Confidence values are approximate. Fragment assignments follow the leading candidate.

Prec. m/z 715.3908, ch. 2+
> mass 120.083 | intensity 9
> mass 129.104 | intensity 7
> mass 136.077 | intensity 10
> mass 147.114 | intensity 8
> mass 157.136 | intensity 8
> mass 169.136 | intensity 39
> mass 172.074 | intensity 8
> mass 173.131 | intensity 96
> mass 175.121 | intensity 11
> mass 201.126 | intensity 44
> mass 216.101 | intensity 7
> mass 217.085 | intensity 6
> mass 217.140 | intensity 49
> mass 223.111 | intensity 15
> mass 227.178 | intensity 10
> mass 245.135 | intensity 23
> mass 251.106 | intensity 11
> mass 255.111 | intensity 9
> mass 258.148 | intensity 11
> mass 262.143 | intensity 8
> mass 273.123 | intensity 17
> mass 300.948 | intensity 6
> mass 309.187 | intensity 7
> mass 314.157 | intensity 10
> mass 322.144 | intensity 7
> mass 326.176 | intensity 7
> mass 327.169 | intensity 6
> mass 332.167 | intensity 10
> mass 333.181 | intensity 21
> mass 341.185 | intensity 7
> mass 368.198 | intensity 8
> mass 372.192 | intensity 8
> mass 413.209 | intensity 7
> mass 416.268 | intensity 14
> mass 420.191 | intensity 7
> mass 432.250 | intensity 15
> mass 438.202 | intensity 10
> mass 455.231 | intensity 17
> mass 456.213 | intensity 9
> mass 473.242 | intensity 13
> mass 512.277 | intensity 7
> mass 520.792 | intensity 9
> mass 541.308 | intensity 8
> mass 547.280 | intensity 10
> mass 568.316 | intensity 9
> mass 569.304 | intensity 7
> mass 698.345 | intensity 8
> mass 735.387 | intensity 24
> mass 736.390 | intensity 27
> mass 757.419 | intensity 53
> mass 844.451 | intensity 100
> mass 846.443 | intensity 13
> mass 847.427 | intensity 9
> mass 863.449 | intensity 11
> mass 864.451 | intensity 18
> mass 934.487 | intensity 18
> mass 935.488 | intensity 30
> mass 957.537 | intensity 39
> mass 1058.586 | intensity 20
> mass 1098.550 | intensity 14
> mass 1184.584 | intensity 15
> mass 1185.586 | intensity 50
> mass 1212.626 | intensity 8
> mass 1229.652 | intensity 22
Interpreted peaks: y1+ +K (147.114); y2+ +D (262.143); y3+ +A (333.181); y4+ +V (432.250); y5+ +D (547.280); y7+ +PL (757.419); y8+ +S (844.451); y9+ +I (957.537); y10+ +T (1058.586); y12+ +GN (1229.652); b2+ +SL (201.126); b3+ +G (258.148); b4+ +N (372.192); b5+ +T (473.242); y1-H2O+ (129.104); y10-H2O++ (520.792); y12-NH3+ (1212.626); b5-H2O+ (455.231); b5-NH3+ (456.213); b6-H2O+ (568.316); b6-NH3+ (569.304); a2+ (173.131); int(GN) (172.074); int(NT) (216.101); int(GNT-H2O) (255.111); int(GNT) (273.123); int(PLD) (326.176); int(SPLD) (413.209)
Sequences that fit:
* SLGNTISPLDVADK - 99%
Formula: C61H104N16O23
Theoretical neutral mass: 1428.7460 Da
Error: +14.7 ppm
Matched intensity: 52%
Cleavages seen: 11 of 13
Apparently also in the isolation window: IMSYAQGFDQLR (2+, m/z 714.86): y1+ (175.121); b2+ (245.135); b3+ (332.167); y3+ (416.268); y6+ (735.387); y7+ (863.449); y8+ (934.487); y10+ (1184.584)

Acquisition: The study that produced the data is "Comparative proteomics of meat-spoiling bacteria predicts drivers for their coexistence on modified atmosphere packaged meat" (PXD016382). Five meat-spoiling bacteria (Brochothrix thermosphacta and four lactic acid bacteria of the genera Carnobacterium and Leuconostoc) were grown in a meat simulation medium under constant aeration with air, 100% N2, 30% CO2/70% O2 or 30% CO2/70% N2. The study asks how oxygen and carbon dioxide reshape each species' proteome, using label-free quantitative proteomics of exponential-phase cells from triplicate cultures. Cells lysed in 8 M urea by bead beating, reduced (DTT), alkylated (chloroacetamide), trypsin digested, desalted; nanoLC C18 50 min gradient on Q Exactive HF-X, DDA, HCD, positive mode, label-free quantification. Experimental condition: material: bacterial cells; medium: meat simulation medium; time: exponential growth phase. The digesting enzyme was trypsin. Measured on Q Exactive HF-X (HCD).